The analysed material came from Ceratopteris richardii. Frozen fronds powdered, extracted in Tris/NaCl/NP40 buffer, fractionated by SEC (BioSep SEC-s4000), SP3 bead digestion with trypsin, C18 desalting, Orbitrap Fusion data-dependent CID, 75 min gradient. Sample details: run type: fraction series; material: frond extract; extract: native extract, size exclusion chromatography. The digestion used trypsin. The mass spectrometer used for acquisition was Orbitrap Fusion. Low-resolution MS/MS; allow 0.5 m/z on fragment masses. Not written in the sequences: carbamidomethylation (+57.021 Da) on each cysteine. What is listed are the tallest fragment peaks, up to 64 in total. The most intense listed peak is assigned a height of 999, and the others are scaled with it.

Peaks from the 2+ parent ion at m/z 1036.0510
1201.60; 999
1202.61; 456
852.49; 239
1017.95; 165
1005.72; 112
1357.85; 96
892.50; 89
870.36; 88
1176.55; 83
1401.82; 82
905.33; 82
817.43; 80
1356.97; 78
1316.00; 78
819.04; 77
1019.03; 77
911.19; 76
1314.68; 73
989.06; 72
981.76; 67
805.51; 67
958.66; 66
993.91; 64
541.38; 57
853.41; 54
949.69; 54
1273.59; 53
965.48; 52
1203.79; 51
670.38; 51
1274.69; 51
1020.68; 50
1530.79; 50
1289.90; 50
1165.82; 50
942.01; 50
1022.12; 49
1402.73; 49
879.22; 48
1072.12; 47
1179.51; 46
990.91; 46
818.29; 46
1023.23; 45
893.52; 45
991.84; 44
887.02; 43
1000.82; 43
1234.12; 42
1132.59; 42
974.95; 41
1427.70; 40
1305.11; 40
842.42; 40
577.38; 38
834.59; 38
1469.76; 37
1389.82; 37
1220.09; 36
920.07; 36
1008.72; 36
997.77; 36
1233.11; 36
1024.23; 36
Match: PTTLQESIPVLSSDEVISR
How sure: 0.90
Other candidates: -
Modified residues: none
Molecular formula: C89H151N23O33
Calculated monoisotopic mass: 2070.0845 Da
Intensity explained: 49%
Bonds covered: 7 of 18
Source protein: Uncharacterized protein (KP509_05G028500, A0A8T2US56)
Species: Ceratopteris richardii
Precursor neutral mass: 2070.087 Da
Peptide ends: one end was not made by the enzyme
Peak identities:
- 805.51: y7+
- 892.50: y8+
- 1005.72: y9+
- 1201.60: y11+
- 1314.68: y12+
- 1401.82: y13+
- 1530.79: y14+
- 541.38: b5+
- 670.38: b6+
- 870.36: b8+
- 852.49: b8-H2O+
- 949.69: b9-H2O+
- 842.42: a8+
- 893.52: y8+ isotope
- 1202.61: y11+ isotope
- 1402.73: y13+ isotope